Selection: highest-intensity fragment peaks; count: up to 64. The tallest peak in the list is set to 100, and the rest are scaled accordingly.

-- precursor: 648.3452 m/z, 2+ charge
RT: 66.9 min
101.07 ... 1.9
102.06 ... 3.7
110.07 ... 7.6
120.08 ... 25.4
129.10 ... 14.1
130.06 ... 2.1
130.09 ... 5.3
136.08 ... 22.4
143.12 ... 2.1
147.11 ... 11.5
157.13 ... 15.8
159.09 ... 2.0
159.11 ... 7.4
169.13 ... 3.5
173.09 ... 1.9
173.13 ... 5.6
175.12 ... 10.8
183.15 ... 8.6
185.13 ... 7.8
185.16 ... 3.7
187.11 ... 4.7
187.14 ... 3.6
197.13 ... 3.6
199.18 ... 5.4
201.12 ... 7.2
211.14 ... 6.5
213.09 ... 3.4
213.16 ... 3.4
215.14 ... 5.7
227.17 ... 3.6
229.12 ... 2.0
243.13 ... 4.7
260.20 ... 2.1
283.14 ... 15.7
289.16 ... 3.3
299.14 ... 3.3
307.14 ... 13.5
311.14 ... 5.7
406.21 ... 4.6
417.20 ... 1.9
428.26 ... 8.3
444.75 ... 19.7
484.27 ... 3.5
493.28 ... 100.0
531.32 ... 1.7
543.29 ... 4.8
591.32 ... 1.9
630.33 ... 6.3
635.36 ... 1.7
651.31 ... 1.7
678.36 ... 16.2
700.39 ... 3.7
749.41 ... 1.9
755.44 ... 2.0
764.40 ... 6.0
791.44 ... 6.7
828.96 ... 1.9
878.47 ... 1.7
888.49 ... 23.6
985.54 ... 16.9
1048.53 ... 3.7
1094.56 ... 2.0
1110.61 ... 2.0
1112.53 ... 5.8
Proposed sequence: FYPPISYPVGR
Confidence: 0.99
Modifications: none; Molecular formula: C64H90N14O15; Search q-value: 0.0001; Residues whose order the peaks leave open: F1-Y2, P8-G10
Labelled peaks: 120.08 = imm F; 136.08 = imm Y; 169.13 = PV-CO internal; 173.13 = IS-CO internal; 175.12 = y1; 183.15 = PI-CO internal; 197.13 = PV internal; 201.12 = IS internal; 211.14 = PI internal; 283.14 = a2; 311.14 = b2; 428.26 = y4; 444.75 = y8(2+); 484.27 = y9-H2O(2+); 493.28 = y9(2+); 591.32 = y5; 678.36 = y6; 791.44 = y7; 888.49 = y8; 985.54 = y9

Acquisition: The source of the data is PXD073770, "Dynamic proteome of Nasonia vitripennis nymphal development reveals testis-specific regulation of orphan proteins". The sample was sourced from Nasonia vitripennis. The proteins were cleaved with trypsin. Spectra were acquired on Q Exactive HF.